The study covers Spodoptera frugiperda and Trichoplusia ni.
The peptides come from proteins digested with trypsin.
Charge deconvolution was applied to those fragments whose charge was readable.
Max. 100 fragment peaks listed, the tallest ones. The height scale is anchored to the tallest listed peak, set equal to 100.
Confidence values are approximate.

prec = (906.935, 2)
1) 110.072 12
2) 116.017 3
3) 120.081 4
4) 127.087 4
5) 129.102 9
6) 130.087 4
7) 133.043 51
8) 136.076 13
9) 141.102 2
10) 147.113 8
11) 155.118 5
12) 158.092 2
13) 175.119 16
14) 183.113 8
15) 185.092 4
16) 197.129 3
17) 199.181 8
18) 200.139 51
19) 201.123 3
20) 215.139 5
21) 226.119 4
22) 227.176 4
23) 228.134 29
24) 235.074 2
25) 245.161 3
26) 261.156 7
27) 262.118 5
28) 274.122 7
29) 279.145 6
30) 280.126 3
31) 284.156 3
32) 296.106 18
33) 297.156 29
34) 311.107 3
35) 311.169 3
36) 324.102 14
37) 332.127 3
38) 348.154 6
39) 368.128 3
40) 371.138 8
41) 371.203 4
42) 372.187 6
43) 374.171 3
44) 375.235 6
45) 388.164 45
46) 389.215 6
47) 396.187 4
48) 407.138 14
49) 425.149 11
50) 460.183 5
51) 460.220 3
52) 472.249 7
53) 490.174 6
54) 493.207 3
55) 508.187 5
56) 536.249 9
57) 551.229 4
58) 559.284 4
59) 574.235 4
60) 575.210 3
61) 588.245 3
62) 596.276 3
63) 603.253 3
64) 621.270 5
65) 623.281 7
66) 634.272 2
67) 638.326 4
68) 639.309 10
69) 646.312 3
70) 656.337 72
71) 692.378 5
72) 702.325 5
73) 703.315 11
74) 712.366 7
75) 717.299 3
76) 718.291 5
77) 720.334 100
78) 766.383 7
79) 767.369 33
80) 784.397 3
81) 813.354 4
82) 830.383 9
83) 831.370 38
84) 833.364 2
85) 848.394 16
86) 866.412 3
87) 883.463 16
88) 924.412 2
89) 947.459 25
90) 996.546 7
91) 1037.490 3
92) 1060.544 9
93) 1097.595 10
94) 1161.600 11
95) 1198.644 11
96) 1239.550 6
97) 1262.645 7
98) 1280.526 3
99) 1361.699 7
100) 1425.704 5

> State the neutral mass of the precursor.
1811.855 Da, which is the difference m/z − 1.00728 multiplied by 2.

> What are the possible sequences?
1. NLC[Carbamidomethyl]YTTLVQPSM[Oxidation]QNK (confidence 99%)

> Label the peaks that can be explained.
129.102 (y1-H2O) | 130.087 (y1-NH3) | 133.043 (immonium C(cam)) | 136.076 (immonium Y) | 147.113 (y1) | 185.092 (int. PS) | 197.129 (int. TL-H2O) | 200.139 (a2) | 215.139 (int. TL) | 226.119 (int. QP) | 228.134 (b2) | 235.074 (int. SM[Oxidation]) | 261.156 (y2) | 274.122 (int. LC[Carbamidomethyl]) | 296.106 (int. C[Carbamidomethyl]Y-CO) | 324.102 (int. C[Carbamidomethyl]Y) | 332.127 (int. PSM[Oxidation]) | 371.138 (b3-NH3) | 371.203 (y3-H2O) | 372.187 (y3-NH3) | 388.164 (b3) | 389.215 (y3) | 407.138 (int. C[Carbamidomethyl]YT-H2O) | 425.149 (int. C[Carbamidomethyl]YT) | 460.183 (int. QPSM[Oxidation]) | 472.249 (y4-CH4SO) | 536.249 (y4) | 551.229 (b4) | 559.284 (y5-CH4SO) | 623.281 (y5) | 656.337 (y6-CH4SO) | 702.325 (y6-H2O) | 703.315 (y6-NH3) | 720.334 (y6) | 784.397 (y7-CH4SO) | 830.383 (y7-H2O) | 831.370 (y7-NH3) | 848.394 (y7) | 866.412 (b7) | 883.463 (y8-CH4SO) | 947.459 (y8) | 996.546 (y9-CH4SO) | 1060.544 (y9) | 1097.595 (y10-CH4SO) | 1161.600 (y10) | 1198.644 (y11-CH4SO) | 1262.645 (y11) | 1361.699 (y12-CH4SO) | 1425.704 (y12)

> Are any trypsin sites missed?
Missed sites: 0.

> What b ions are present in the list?
b2, b3, b4 and b7.

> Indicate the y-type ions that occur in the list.
y1, y2, y3, y4, y5, y6, y7, y8, y9, y10, y11 and y12.